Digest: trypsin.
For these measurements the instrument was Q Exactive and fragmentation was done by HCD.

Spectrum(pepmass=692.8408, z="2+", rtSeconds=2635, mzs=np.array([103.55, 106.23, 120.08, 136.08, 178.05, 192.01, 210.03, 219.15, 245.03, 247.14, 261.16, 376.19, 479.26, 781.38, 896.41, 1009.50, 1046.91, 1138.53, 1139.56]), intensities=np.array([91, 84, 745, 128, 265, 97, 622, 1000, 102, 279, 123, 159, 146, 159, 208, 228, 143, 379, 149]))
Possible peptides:
- FVELDSSQAFNK - 99%
Mods: none | Share of listed intensity explained: 67% | Backbone bonds with an ion: 6 of 11 | Order not shown by the fragments: F1-V2, S6-Q8, A9-F10, N11-K12
Matched peaks: 120.08 = imm(F), 219.15 = a2, 247.14 = b2, 261.16 = y2, 376.19 = b3, 479.26 = y4, 781.38 = y7, 896.41 = y8, 1009.50 = y9, 1138.53 = y10